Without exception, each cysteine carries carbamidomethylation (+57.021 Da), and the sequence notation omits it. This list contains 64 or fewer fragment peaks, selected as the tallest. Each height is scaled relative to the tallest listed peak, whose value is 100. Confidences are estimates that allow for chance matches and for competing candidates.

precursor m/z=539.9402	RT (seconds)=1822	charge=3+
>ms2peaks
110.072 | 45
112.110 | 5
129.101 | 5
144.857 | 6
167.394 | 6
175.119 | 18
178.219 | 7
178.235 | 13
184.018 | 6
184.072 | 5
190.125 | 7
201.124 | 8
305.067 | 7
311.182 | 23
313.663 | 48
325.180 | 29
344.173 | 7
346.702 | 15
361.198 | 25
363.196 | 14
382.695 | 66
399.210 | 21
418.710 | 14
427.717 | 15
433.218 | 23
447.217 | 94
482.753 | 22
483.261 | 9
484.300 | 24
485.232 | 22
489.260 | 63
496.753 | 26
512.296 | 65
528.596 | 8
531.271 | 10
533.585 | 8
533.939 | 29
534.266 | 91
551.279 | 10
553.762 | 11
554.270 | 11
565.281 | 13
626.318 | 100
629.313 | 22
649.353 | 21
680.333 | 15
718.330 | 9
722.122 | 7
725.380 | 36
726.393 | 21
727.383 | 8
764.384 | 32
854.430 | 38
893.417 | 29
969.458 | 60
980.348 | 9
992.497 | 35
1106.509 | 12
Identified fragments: 175.119 = y1 | 361.198 = y2 | 489.260 = y3 | 626.318 = y4 | 313.663 = y4^2 | 725.380 = y5 | 363.196 = y5^2 | 854.430 = y6 | 427.717 = y6^2 | 969.458 = y7 | 485.232 = y7^2 | 1106.509 = y8 | 553.762 = y8^2 | 399.210 = b3 | 512.296 = b4 | 649.353 = b5 | 325.180 = b5^2 | 764.384 = b6 | 382.695 = b6^2 | 893.417 = b7 | 447.217 = b7^2 | 992.497 = b8 | 496.753 = b8^2 | 565.281 = b9^2 | 629.313 = b10^2 | 344.173 = y2-NH3 | 418.710 = y6-H2O^2 | 484.300 = a4 | 533.939 = precursor-H2O^3 | 534.266 = precursor-NH3^3 | 110.072 = immonium H
Proposed sequence: RNQLHDEVHQWR - 99%
Elemental formula: C69H104N26O20 | Monoisotopic mass: 1616.7920 Da | Mass error: +4.2 ppm | Cleavages seen: 9 of 11 | Source protein: Neuroendocrine convertase 2 (Pcsk2, P21661) | Position in protein: 418-429 | Order taken from the database: R1-Q3

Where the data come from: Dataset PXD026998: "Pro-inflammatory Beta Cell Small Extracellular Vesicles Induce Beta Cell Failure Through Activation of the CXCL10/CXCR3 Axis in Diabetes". The biological source of the sample is Mus musculus. Conditions of this sample: strain: MIN6; material: small extracellular vesicles from beta cells; treatment: pro-inflammatory cytokines. Proteins were digested with trypsin. Instrument: Orbitrap Fusion Lumos, HCD.